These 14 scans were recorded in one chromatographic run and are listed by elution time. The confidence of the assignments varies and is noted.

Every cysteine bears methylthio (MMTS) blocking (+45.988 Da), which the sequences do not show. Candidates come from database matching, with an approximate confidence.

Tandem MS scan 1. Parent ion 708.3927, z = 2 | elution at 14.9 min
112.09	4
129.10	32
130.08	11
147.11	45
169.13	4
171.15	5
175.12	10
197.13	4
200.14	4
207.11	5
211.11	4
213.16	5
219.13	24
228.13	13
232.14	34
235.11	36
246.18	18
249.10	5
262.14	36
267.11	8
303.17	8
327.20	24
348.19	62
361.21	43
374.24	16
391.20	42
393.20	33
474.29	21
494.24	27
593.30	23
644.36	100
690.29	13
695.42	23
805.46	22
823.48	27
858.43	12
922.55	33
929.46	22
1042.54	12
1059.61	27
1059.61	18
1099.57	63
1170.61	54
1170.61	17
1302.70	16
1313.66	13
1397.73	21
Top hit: LNEHVQHALGAVK (confidence 99%)
PTMs: none; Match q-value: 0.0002
Peaks accounted for: y1-H2O (129.10); y1 (147.11); a2 (200.14); b2-NH3 (211.11); b2 (228.13); y2 (246.18); y4 (374.24); b4 (494.24); b5 (593.30); y7 (695.42); y8 (823.48); b7 (858.43); y9 (922.55); b8 (929.46); b9 (1042.54); y10 (1059.61); b10 (1099.57); b11 (1170.61); y12 (1302.70)

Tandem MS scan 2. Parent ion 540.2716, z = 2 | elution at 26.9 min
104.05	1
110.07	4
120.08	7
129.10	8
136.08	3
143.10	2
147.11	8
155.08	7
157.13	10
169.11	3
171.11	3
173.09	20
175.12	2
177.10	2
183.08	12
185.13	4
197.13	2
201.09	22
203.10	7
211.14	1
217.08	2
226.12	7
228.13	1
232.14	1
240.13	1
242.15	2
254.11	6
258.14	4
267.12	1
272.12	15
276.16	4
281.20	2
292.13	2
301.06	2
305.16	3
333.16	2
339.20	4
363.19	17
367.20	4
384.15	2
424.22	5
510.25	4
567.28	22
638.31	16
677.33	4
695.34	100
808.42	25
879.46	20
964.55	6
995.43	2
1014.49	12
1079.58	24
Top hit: EAALGAGFSEK (confidence 99%)
PTMs: none; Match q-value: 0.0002
Peaks accounted for: immonium F (120.08); y1 (147.11); LG internal (171.11); a2 (173.09); b2 (201.09); SE internal (217.08); ALG internal (242.15); b3-H2O (254.11); b3 (272.12); y2 (276.16); GFS internal (292.13); GAGF internal (333.16); y3 (363.19); b4-H2O (367.20); b5-H2O (424.22); y4 (510.25); y5 (567.28); y6 (638.31); y7-H2O (677.33); y7 (695.34); y8 (808.42); y9 (879.46)

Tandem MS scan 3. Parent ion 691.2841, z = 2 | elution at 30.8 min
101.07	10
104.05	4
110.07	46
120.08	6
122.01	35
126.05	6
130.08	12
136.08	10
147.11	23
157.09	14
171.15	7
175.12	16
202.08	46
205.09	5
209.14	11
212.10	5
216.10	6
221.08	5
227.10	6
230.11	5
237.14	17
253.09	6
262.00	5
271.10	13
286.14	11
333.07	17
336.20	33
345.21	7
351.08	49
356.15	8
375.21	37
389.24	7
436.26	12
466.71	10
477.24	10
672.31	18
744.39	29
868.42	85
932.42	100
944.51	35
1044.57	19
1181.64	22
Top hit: NSCVPYSQM(ox)YK (confidence 98%)
PTMs: oxidation on M9; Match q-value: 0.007
Peaks accounted for: immonium Q (101.07); immonium M (104.05); y1-NH3 (130.08); immonium Y (136.08); y1 (147.11); b2 (202.08); b3-H2O (333.07); b3 (351.08); y7²⁺ (466.71); y7-CH4SO (868.42); y7 (932.42)

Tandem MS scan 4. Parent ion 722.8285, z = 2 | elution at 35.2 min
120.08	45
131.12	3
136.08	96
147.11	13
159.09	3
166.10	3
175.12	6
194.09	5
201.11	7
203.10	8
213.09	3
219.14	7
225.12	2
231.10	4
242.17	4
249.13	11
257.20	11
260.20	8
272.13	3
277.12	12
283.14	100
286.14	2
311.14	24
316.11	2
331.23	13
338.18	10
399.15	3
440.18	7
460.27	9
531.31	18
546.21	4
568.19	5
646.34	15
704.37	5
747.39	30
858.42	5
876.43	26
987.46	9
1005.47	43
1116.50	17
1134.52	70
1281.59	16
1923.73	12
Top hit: YFEEETDAEALK (confidence 99%)
PTMs: none; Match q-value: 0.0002
Peaks accounted for: immonium F (120.08); immonium Y (136.08); ET-CO internal (203.10); ET-H2O internal (213.09); ET internal (231.10); y2 (260.20); AEA internal (272.13); a2 (283.14); b2 (311.14); DAE internal (316.11); y3 (331.23); b3 (440.18); y4 (460.27); y5 (531.31); y6 (646.34); y7 (747.39); y8-H2O (858.42); y8 (876.43); y9-H2O (987.46); y9 (1005.47); y10-H2O (1116.50); y10 (1134.52); y11 (1281.59)

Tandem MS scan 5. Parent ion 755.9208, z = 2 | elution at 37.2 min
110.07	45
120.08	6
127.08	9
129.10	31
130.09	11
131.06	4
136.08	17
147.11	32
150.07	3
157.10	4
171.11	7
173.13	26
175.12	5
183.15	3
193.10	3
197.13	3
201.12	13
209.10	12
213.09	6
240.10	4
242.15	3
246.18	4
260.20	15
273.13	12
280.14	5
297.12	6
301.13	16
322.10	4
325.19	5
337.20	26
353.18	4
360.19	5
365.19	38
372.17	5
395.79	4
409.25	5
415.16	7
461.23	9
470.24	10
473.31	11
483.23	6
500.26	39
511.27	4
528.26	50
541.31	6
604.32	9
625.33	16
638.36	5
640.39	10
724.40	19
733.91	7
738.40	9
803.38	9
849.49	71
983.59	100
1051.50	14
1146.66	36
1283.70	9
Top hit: GVAHYPINSVNVLK (confidence 99%)
PTMs: none; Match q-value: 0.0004
Peaks accounted for: immonium H (110.07); a2 (129.10); y1-NH3 (130.09); immonium Y (136.08); y1 (147.11); b2 (157.10); VA internal (171.11); AH internal (209.10); y2 (260.20); HY-CO internal (273.13); HY internal (301.13); PIN internal (325.19); a4 (337.20); b4 (365.19); AHY internal (372.17); b9-H2O²⁺ (461.23); b9²⁺ (470.24); y4 (473.31); a5 (500.26); b5 (528.26); PINSVN internal (625.33); b7 (738.40); y9 (983.59); y10 (1146.66); y11 (1283.70)

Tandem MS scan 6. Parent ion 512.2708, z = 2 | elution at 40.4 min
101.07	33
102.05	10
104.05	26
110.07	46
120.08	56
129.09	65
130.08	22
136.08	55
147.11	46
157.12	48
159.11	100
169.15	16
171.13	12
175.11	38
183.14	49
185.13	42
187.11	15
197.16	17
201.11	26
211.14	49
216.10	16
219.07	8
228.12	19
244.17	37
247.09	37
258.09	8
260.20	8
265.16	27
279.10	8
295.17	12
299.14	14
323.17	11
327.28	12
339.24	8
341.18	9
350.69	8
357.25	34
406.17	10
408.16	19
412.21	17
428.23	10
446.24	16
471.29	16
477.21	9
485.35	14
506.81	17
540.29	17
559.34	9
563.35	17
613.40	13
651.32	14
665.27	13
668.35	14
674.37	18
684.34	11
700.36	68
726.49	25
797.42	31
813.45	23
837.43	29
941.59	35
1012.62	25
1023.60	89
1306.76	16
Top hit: SVYDELVAK (confidence 90%)
PTMs: none; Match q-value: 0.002
Peaks accounted for: immonium Y (136.08); y1 (147.11); b2 (187.11); y5 (559.34); y6 (674.37); y7 (837.43)

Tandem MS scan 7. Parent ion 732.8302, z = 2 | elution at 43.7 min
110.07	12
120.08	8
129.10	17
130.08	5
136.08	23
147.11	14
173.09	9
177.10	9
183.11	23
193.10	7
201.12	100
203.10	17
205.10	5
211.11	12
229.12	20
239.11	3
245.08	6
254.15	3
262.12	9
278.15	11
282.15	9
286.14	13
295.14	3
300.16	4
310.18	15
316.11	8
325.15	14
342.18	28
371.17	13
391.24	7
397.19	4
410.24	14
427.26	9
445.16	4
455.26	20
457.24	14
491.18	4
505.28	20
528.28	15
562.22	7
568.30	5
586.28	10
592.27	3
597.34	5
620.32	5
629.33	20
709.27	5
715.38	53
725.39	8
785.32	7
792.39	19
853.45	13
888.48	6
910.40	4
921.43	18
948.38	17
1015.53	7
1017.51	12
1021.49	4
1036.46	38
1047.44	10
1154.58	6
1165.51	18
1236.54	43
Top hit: EVAEDEYTAFYK (confidence 99%)
PTMs: none; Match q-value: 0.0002
Peaks accounted for: immonium F (120.08); immonium Y (136.08); y1 (147.11); b2 (229.12); b3-H2O (282.15); b3 (300.16); y2 (310.18); AED internal (316.11); AEDE internal (445.16); y3 (457.24); y4 (528.28); y5 (629.33); y6 (792.39); y7 (921.43); y8 (1036.46); y9 (1165.51); y10 (1236.54)
Looks chimeric with: GFGYGQGAGALIHSQ (2+), giving b2 (205.10); b3 (262.12); y3 (371.17); y5 (597.34); y7 (725.39); y9 (853.45)

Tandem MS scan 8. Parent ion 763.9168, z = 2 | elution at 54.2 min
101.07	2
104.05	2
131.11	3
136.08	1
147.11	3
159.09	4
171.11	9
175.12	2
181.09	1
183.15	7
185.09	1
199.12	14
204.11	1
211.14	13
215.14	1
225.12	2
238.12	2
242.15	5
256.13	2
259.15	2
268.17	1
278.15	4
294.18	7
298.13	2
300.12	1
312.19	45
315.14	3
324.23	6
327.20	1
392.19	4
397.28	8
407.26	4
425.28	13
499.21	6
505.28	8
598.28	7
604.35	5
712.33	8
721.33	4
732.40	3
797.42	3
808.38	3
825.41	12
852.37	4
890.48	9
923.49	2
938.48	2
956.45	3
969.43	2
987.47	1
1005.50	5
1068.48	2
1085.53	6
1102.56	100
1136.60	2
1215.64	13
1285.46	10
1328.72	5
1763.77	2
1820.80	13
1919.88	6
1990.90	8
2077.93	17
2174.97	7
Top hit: TPLLPDSAQVNIMK (confidence 50%) / TPILPDSAQVNIMK (confidence 50%)
Peaks accounted for, taking the likeliest candidate: immonium Q (101.07); immonium M (104.05); y1 (147.11); a2 (171.11); PL-CO internal (183.15); PL internal (211.14); y2 (278.15); b3-H2O (294.18); PDS internal (300.12); b3 (312.19); PLL internal (324.23); VNI internal (327.20); a4 (397.28); b4-H2O (407.26); b4 (425.28); PDSAQ internal (499.21); y4 (505.28); PDSAQV internal (598.28); y5 (604.35); y6 (732.40); y8 (890.48); b9 (923.49); y9 (1005.50); y10-NH3 (1085.53); y10 (1102.56); b11 (1136.60); y11 (1215.64); y12 (1328.72)

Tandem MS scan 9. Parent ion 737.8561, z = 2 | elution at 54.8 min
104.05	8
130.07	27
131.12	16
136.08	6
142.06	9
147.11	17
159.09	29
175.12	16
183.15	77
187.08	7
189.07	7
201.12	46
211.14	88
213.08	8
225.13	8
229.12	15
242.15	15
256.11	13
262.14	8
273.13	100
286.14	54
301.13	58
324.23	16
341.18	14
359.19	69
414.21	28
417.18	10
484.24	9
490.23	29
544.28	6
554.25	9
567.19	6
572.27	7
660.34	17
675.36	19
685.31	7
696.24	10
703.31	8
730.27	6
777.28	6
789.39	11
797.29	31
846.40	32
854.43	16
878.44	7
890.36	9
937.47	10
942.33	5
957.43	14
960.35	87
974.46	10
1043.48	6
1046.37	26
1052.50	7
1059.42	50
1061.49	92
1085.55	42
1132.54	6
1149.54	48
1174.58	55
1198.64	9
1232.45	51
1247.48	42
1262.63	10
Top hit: NWISQGEGLMPDK (confidence 99%)
PTMs: none; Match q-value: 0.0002
Peaks accounted for: immonium M (104.05); y1 (147.11); immonium W (159.09); y2 (262.14); a2 (273.13); b2 (301.13); y3-H2O (341.18); y3 (359.19); b3 (414.21); y4 (490.23); y6 (660.34); y7 (789.39); y8 (846.40); y9-NH3 (957.43); y9 (974.46); y10-H2O (1043.48); y10 (1061.49); y11 (1174.58)
Looks chimeric with: DIGMVYTEQCDR (2+), giving y1 (175.12); b2 (229.12); b3 (286.14); b4 (417.18); y5 (696.24); y6 (797.29); y7 (960.35); y8 (1059.42); y10 (1247.48)

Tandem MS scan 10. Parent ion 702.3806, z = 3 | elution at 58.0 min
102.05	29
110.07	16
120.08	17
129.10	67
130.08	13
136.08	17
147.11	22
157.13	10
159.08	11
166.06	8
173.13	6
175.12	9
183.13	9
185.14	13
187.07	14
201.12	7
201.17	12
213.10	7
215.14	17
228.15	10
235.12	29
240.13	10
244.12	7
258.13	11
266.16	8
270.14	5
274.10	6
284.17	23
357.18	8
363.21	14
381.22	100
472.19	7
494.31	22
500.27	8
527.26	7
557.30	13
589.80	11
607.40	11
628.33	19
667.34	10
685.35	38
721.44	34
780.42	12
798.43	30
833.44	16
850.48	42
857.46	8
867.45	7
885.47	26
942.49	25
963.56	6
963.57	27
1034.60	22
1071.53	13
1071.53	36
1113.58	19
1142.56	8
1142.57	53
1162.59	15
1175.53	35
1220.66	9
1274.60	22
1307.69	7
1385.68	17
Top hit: KELEGAGLSGEALENLLPHK (confidence 99%)
PTMs: none; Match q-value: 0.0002
Peaks accounted for: immonium E (102.05); immonium H (110.07); y1-H2O (129.10); y1 (147.11); LS-CO internal (173.13); EG internal (187.07); LS internal (201.12); PH internal (235.12); y2-H2O (266.16); b5-H2O²⁺ (270.14); SGE internal (274.10); LEN internal (357.18); y3 (381.22); y4 (494.31); b4 (500.27); b11-H2O²⁺ (527.26); y5 (607.40); b6 (628.33); b7-H2O (667.34); b7 (685.35); y6 (721.44); b8-H2O (780.42); b8 (798.43); y7 (850.48); b9-H2O (867.45); b9 (885.47); b10 (942.49); y8 (963.56); y9 (1034.60); b11 (1071.53); b12 (1142.57); y11 (1220.66); y12 (1307.69)

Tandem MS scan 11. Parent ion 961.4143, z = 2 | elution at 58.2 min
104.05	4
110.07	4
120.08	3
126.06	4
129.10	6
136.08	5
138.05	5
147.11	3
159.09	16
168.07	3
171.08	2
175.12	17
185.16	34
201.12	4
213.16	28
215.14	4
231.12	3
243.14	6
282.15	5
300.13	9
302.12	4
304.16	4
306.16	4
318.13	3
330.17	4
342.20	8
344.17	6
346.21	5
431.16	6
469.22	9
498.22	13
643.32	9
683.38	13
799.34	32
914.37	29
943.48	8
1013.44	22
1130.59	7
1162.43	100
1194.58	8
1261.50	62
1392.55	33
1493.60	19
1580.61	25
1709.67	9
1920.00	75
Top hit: VLESTMVCVDNSEYMR (confidence 99%)
PTMs: only the fixed ones; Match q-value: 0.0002
Peaks accounted for: immonium M (104.05); immonium Y (136.08); y1 (175.12); b2 (213.16); LE-CO internal (215.14); MV internal (231.12); LE internal (243.14); y2 (306.16); EST internal (318.13); LES internal (330.17); b3 (342.20); y3 (469.22); y8-H2O²⁺ (498.22); b6-H2O (643.32); y6 (799.34); y7 (914.37); y8 (1013.44); y9 (1162.43); y10 (1261.50); y11 (1392.55); y12 (1493.60); y13 (1580.61); y14 (1709.67)

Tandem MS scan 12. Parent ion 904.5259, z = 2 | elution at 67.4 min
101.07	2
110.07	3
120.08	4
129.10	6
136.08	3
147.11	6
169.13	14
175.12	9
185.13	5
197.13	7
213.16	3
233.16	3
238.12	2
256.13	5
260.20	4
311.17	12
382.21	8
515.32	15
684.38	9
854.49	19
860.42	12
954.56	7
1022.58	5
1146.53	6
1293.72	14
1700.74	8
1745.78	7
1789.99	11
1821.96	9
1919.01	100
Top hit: RWILDAVPAIGTPSALK (confidence 90%)
PTMs: none; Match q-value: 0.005
Peaks accounted for: y1-H2O (129.10); y1 (147.11); GTP-H2O internal (238.12); GTP internal (256.13); y2 (260.20); y5 (515.32); b5 (684.38); b7 (854.49); y10 (954.56); b9 (1022.58); b12 (1293.72)

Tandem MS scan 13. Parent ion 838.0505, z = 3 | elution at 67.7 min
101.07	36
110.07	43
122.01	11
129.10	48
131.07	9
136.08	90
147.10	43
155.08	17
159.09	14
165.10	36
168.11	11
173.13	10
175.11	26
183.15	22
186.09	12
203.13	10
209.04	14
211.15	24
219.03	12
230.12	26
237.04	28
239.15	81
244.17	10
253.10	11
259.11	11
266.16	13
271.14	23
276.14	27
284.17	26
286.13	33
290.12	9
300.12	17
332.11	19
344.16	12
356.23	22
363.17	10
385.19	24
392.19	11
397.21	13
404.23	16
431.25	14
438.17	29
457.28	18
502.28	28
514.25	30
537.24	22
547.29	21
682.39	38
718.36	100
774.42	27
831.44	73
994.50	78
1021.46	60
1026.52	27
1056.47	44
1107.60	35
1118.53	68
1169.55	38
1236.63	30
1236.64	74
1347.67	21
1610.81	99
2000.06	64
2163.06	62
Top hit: CSLPGMVEGQQNDLYISEAFHK (confidence 90%)
PTMs: only the fixed ones; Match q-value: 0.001
Peaks accounted for: immonium Q (101.07); immonium H (110.07); a1 (122.01); y1-H2O (129.10); immonium Y (136.08); a2 (209.04); b2-H2O (219.03); b2 (237.04); y2-H2O (266.16); y2 (284.17); PGM internal (286.13); b3-H2O (332.11); PGMV internal (385.19); DLY internal (392.19); y3 (431.25); y4 (502.28); y6 (718.36); y7 (831.44); y8 (994.50); y9 (1107.60); y19 (2163.06)

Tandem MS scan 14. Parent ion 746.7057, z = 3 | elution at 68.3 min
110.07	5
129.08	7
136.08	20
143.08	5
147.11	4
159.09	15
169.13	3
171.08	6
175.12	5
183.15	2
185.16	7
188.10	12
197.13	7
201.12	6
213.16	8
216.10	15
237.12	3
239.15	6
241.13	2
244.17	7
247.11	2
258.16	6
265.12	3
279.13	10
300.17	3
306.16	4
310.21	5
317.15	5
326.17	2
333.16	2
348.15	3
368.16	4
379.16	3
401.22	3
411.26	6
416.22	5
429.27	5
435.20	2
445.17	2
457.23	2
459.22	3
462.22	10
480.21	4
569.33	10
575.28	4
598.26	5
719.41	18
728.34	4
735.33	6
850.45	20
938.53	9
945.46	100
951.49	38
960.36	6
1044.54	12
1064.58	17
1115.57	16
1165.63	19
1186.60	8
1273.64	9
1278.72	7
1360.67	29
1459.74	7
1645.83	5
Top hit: NTYTLWVSSAAVPLHYEMR (confidence 99%)
PTMs: none; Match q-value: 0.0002
Peaks accounted for: immonium H (110.07); immonium Y (136.08); AA internal (143.08); immonium W (159.09); y1 (175.12); a2 (188.10); b2 (216.10); TY-CO internal (237.12); TY-H2O internal (247.11); TY internal (265.12); LW internal (300.17); y2 (306.16); VPL internal (310.21); SSAA internal (317.15); y5²⁺ (368.16); b3 (379.16); TLW internal (401.22); y3 (435.20); b4 (480.21); b5-H2O (575.28); y4 (598.26); y5 (735.33); y7 (945.46); y8 (1044.54); y9 (1115.57); y10 (1186.60); y11 (1273.64); y12 (1360.67); y13 (1459.74); y14 (1645.83)
Looks chimeric with: LTLTLTMGTVVSTR (2+), giving b4 (429.27); y7 (719.41); y8 (850.45); y9 (951.49); y10 (1064.58); y12 (1278.72)

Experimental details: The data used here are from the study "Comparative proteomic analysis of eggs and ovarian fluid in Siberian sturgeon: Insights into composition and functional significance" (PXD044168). The sample derives from Acipenser baerii. Proteolysis was carried out with trypsin. Instrument for these spectra: Orbitrap Exploris 480.